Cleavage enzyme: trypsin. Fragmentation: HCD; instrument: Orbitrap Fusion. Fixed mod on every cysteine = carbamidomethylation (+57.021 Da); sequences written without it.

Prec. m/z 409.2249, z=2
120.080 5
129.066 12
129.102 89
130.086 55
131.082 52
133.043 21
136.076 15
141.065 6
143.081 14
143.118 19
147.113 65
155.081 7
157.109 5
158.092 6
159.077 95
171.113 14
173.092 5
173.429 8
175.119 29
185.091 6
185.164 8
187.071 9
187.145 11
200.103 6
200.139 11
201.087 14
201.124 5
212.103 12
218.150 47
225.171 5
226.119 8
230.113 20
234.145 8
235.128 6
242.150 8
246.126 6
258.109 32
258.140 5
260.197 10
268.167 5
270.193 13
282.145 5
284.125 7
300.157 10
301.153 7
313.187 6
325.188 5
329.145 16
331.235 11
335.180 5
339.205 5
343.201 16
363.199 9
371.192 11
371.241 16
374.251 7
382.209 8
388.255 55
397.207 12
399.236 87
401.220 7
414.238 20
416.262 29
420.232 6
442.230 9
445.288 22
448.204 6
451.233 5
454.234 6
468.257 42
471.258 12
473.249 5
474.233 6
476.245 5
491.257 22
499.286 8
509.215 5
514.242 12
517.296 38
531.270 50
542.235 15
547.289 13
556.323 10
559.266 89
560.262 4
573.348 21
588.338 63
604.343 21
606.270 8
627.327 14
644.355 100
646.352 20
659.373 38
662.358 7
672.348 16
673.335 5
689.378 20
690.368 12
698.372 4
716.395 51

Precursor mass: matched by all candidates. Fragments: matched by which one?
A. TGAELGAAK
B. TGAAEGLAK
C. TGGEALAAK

(B)

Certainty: 99%
Fragment assignments: 159.077 [b_2]; 129.102 [y_1-H2O]; 147.113 [y_1]; 588.338 [y_6]; 388.255 [y_4]; 130.086 [y_1-NH3]; 131.082 [a_2]; 716.395 [y_8]; 218.150 [y_2]; 659.373 [y_7]; 517.296 [y_5]; 258.109 [int. AEG]; 230.113 [b_3]; 329.145 [int. GAAE]; 212.103 [b_3-H2O]; 371.192 [int. AEGL]; 331.235 [y_3]; 200.139 [y_2-H2O]; 300.157 [int. EGL]; 499.286 [y_5-H2O]; 242.150 [int. GLA]; 301.153 [b_4]; 141.065 [b_2-H2O]; 200.103 [int. GAA]; 201.124 [y_2-NH3]; 282.145 [int. EGL-H2O]